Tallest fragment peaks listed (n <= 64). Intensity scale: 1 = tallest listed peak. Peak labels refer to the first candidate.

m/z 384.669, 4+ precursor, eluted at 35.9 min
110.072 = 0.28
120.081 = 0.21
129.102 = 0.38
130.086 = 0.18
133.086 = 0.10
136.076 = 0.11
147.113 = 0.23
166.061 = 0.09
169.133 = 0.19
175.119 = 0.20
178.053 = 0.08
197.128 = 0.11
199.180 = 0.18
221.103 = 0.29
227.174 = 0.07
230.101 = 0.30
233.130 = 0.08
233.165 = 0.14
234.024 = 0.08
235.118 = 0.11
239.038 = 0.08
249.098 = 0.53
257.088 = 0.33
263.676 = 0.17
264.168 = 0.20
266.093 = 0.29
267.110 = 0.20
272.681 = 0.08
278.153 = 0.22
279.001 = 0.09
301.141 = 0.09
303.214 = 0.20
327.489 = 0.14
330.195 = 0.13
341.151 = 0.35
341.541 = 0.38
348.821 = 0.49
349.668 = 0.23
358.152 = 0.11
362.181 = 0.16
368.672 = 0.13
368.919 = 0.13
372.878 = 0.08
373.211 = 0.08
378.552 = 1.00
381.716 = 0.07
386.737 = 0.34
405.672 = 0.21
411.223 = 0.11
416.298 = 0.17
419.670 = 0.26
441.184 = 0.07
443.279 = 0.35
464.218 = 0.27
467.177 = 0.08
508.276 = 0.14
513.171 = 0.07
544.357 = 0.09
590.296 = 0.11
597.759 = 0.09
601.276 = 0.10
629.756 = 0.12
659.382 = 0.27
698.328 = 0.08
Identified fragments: immonium H (110.072) | y1-H2O (129.102) | y1-NH3 (130.086) | y1 (147.113) | b2-CH4SO (197.128) | a2 (233.130) | y2 (278.153) | y5^2 (301.141) | y6-NH3^2 (341.151) | y6^2 (349.668) | precursor-CH4SO^4 (368.672) | y7-NH3^2 (405.672) | y4 (464.218) | b4 (513.171) | y5 (601.276) | b11^2 (629.756) | y6 (698.328)
Candidates, best first:
  M(ox)IVDPVEPHGEMK + a calcium ion in place of two protons (+37.947 Da) (site open) 85%
Source protein: Transcription intermediary factor 1-beta (TRIM28, Q13263) | Protein positions: 378-390

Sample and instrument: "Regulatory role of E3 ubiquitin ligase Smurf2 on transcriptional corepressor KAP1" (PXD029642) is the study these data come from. organism=Homo sapiens. The sample: strain: HEK293T; material: cells; genotype: FLAG-KAP1 overexpression. The peptides result from digestion with trypsin. The instrument was Q Exactive, and the fragmentation method was HCD.